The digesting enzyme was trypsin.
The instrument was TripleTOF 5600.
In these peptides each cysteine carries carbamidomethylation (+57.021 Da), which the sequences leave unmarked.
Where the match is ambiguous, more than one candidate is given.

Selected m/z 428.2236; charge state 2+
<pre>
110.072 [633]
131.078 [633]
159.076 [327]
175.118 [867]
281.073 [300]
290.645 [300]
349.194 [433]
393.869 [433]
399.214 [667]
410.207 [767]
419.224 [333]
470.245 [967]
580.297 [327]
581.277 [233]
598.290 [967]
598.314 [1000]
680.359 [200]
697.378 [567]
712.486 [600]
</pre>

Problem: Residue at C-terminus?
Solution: R, that is, arginine.

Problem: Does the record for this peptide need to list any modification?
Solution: No, nothing to report.

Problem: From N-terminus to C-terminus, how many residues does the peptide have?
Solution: A total of 8 residues.

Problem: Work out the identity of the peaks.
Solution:
  175.118 y1 +R
  399.214 y3 +SH
  470.245 y4 +A
  598.314 y5 +Q
  697.378 y6 +V
  349.194 y6^2+
  159.076 b2 +SA
  580.297 y5-H2O
  581.277 y5-NH3
  290.645 y5-H2O^2+
  680.359 y6-NH3
  131.078 a2
  419.224 precursor-H2O^2+
  110.072 H immonium

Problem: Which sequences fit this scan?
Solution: SAVQASHR
Estimated confidence: 99%
Could also be: none

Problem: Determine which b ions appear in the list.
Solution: b2.

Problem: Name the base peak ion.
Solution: Peak m/z 598.314 -> y5: the last 5 residues (QASHR), charge 1+.

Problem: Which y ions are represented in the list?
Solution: y1, y3, y4, y5 and y6.

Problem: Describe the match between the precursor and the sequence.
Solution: From the calculated m/z, 428.2252, an error of -3.8 ppm follows.